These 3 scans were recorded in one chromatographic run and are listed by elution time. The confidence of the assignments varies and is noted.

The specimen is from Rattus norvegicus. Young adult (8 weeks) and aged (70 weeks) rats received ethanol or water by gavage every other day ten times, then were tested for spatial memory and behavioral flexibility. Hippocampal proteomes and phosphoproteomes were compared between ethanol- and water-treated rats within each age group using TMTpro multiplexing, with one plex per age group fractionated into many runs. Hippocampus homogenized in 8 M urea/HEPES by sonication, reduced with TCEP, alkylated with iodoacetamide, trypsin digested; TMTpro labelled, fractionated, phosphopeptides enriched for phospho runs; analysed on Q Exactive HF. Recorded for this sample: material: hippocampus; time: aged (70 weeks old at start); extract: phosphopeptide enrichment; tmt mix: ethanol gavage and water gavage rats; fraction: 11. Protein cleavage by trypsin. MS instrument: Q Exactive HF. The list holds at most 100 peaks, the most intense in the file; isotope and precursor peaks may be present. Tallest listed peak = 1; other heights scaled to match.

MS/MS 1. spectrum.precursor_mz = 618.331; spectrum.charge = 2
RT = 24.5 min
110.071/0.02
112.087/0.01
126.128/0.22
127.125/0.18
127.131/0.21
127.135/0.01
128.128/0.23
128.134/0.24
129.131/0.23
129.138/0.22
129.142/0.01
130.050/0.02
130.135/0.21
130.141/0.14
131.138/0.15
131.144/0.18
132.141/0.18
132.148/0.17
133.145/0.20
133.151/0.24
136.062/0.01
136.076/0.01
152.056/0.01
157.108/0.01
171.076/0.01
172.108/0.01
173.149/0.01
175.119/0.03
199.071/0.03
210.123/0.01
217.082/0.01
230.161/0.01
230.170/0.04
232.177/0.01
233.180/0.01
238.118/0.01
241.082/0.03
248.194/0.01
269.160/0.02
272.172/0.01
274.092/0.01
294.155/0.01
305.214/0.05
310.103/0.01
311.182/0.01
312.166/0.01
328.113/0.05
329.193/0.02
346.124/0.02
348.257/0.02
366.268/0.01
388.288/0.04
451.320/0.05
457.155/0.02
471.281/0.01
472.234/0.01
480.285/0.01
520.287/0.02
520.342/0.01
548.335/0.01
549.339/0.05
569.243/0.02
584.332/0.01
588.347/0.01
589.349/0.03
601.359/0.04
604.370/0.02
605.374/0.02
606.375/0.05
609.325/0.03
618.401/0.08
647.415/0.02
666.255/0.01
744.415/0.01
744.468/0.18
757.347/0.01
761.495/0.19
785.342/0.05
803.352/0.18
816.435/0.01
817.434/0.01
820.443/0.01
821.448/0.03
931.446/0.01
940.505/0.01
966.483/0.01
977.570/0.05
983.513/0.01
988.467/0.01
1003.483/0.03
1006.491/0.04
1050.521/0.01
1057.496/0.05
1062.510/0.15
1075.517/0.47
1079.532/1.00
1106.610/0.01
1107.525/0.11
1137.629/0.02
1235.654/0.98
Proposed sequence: [Acetyl]-SESEPGRK[TMTpro]
Certainty: firm
Theoretical neutral mass: 1234.6478 Da | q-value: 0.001 | Observed mass: 1234.647 Da | Residues the ladder does not order: P5-R7
Annotated peaks: p (1235.654), reporter ion (133.151), reporter ion (128.134), reporter ion (128.128), reporter ion (129.131), reporter ion (129.138), reporter ion (126.128), reporter ion (127.131), reporter ion (130.135), reporter ion (133.145), y4 (761.495), reporter ion (132.141), reporter ion (131.144), reporter ion (127.125), y4-NH3 (744.468), reporter ion (132.148), reporter ion (131.138), reporter ion (130.141), b7 (785.342), y1 (451.320), y6 (977.570), tag ion (305.214), b3-H2O (328.113), p-H2O²⁺ (609.325), b2-H2O (241.082), b3 (346.124), y3-NH3 (647.415), b4-H2O (457.155), immonium R-NH3 (112.087), y7 (1106.610), a7 (757.347), reporter ion (129.142), reporter ion (127.135), y6-H2O²⁺ (480.285)

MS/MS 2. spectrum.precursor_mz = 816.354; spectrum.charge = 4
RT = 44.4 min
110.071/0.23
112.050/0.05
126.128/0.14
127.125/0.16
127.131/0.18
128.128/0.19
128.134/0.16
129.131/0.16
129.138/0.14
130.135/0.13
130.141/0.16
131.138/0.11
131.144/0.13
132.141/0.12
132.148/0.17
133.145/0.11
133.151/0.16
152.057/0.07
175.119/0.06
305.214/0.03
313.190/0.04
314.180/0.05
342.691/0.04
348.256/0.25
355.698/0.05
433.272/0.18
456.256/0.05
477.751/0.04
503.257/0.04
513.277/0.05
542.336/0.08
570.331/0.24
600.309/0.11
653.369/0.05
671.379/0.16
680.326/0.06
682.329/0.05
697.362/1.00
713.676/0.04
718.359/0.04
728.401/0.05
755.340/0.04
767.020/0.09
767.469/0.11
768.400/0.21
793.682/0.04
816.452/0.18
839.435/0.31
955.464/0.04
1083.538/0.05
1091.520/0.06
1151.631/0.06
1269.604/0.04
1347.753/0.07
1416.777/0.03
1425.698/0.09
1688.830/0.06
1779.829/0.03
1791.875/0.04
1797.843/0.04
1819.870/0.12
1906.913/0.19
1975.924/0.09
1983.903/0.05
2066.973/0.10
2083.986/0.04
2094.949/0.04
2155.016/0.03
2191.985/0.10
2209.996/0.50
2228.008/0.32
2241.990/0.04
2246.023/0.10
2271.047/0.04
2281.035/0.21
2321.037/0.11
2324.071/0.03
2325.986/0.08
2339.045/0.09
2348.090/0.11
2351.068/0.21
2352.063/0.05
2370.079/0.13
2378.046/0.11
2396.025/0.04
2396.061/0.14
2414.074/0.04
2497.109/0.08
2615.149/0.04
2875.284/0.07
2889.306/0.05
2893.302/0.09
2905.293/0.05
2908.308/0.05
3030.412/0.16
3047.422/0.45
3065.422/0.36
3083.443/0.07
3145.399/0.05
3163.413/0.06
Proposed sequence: [TMTpro]-QHTGPEEADRPPS[Phospho]MSS[Phospho]HDAAPSGPPSR
Certainty: speculative
Could also be: [TMTpro]-QHTGPEEADRPPSMS[Phospho]S[Phospho]HDAAPSGPPSR (speculative); [TMTpro]-QHTGPEEADRPPS[Phospho]MS[Phospho]SHDAAPSGPPSR (speculative)
The site of the modification is ambiguous.
Observed mass: 3261.387 Da
Annotated peaks under the best match: y7 (697.362), y9 (839.435), b2 (570.331), immonium H (110.071), y8 (768.400), b15-H3PO4 (1906.913), reporter ion (128.128), reporter ion (127.131), b1 (433.272), reporter ion (132.148), reporter ion (128.134), reporter ion (127.125), b3 (671.379), reporter ion (130.141), reporter ion (133.151), reporter ion (129.131), reporter ion (126.128), reporter ion (129.138), reporter ion (131.144), reporter ion (130.135), b14-H3PO4 (1819.870), reporter ion (132.141), y6 (600.309), reporter ion (133.145), reporter ion (131.138), b10 (1425.698), a2 (542.336), b18-H3PO4 (2325.986), y11 (1091.520), y1 (175.119), b13-H3PO4 (1688.830), y5 (513.277), y4 (456.256), b3-H2O (653.369), b4 (728.401), b4-H2O²⁺ (355.698), b7 (1083.538), b6²⁺ (477.751), b9 (1269.604), tag ion (305.214)

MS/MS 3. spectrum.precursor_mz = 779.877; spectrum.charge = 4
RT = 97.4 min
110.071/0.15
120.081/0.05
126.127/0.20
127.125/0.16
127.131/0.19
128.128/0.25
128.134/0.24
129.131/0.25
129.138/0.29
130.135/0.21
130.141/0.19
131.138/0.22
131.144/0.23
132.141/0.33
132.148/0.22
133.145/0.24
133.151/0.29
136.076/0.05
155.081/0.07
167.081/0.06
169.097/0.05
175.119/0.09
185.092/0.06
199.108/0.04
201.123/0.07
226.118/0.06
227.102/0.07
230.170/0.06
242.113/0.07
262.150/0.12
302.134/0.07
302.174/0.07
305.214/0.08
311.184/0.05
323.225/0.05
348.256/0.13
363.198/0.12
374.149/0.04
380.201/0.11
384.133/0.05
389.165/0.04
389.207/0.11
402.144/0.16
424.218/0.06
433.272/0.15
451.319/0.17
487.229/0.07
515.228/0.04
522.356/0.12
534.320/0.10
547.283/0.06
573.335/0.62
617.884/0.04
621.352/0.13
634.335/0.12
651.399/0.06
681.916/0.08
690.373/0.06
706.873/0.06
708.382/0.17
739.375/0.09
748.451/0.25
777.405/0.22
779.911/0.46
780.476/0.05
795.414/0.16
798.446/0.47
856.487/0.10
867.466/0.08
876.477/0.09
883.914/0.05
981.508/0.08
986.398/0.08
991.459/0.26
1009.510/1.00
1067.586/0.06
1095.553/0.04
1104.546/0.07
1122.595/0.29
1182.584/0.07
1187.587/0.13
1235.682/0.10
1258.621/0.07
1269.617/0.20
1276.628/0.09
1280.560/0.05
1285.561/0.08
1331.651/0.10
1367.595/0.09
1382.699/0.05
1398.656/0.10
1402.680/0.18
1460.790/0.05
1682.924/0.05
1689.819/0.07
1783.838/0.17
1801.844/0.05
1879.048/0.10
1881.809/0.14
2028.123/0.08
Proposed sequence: [TMTpro]-QTSSSVDIIPGSC[Carbamidomethyl]ISSNNS[Phospho]PQPLTSR
Certainty: firm
Theoretical neutral mass: 3115.4818 Da | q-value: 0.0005 | Observed mass: 3115.479 Da | Residues the ladder does not order: V6-D7, P10-I14, S16-S19, P20-Q21, P22-L23
Annotated peaks: b7 (1009.510), y5 (573.335), y7 (798.446), reporter ion (132.141), b8 (1122.595), reporter ion (129.138), reporter ion (133.151), reporter ion (129.131), reporter ion (128.128), reporter ion (133.145), reporter ion (128.134), reporter ion (131.144), reporter ion (132.148), b5-H2O (777.405), reporter ion (131.138), reporter ion (130.135), y12-H3PO4 (1269.617), reporter ion (126.127), reporter ion (130.141), reporter ion (127.131), y17-H3PO4 (1783.838), b4 (708.382), reporter ion (127.125), int(PGSC[Carbamidomethyl]) (402.144), b5 (795.414), b1 (433.272), y17 (1881.809), b3 (621.352), y3 (363.198), y2 (262.150), b9 (1235.682), b2 (534.320), y12 (1367.595), y1 (175.119), b6-H2O (876.477), tag ion (305.214), y9-H3PO4 (981.508), y8-H3PO4 (867.466), int(IS) (201.123), int(PGS) (242.113), int(PG) (155.081), y11-H3PO4 (1182.584), int(SVD) (302.134), b4-H2O (690.373), int(PQ) (226.118), y11 (1280.560), y13-H3PO4 (1382.699), int(PGSC[Carbamidomethyl]I) (515.228), int(SSVD) (389.165), y10-H3PO4 (1095.553)